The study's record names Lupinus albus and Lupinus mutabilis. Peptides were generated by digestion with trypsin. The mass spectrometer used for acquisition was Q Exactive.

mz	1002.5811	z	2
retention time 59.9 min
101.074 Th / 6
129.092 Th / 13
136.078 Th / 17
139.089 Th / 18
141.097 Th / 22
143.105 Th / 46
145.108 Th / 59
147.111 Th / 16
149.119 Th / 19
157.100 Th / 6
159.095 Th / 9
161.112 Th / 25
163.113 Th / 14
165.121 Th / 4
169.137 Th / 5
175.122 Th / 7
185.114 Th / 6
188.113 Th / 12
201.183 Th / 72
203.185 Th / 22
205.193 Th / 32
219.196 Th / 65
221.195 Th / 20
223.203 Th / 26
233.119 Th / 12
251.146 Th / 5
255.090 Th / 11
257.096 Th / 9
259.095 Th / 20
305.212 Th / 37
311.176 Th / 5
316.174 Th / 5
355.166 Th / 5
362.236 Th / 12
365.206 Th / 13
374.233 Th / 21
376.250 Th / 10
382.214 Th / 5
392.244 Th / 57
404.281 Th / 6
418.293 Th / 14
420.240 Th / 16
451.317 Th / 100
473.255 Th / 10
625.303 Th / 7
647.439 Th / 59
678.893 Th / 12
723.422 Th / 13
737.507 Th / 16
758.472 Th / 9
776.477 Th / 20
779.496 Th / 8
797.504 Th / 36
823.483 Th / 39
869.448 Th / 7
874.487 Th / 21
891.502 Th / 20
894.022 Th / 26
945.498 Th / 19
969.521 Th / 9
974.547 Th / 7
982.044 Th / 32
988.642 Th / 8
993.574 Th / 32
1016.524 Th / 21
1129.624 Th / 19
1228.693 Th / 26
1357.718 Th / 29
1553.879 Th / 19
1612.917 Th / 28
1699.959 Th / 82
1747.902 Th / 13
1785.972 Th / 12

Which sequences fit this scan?
  [+304.2054]-SPEGAQAALVEPVK[+304.2054] (prob. 99%)

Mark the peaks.
ion	m/z
cleaved tag	305.21
b1	392.24
y1	451.32
y3	647.44
y4-18	758.47
y4	776.48
b7	945.50
y6	988.64
precursor-18^2	993.57
b8	1016.52
b9	1129.62
b10	1228.69
b11	1357.72
b13	1553.88
y13	1612.92